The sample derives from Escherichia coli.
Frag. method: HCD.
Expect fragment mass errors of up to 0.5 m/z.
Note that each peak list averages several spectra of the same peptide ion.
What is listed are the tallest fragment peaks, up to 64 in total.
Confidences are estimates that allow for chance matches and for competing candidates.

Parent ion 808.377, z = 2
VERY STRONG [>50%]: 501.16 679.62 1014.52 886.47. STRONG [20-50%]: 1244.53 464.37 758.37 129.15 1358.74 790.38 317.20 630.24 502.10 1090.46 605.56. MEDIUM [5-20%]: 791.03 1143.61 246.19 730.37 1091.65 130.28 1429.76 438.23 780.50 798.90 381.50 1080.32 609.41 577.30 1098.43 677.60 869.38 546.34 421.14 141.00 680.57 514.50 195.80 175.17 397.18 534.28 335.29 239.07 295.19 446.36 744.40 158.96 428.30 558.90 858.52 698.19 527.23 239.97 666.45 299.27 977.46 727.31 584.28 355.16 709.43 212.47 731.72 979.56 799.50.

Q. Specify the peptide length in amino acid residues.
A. Its length is 14 residues.

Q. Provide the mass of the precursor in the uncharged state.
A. 1614.739 Da, obtained as 2 × (m/z − 1.00728).

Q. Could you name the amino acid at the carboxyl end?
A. R = arginine.

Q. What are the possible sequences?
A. WGQTEQQQEPSAAR
Estimated probability: 99%
Next best: -

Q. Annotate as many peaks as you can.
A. 175.17 y1, 246.19 y2, 317.20 y3, 501.16 y5, 630.24 y6, 758.37 y7, 886.47 y8, 1014.52 y9, 1143.61 y10, 1244.53 y11, 1429.76 y13, 730.37 b6, 858.52 b7, 299.27 y3-H2O, 355.16 b3-NH3, 584.28 b5-H2O, 1098.43 b9-NH3, 799.50 precursor-H2O++, 502.10 y5 13C

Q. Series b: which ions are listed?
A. b6 and b7.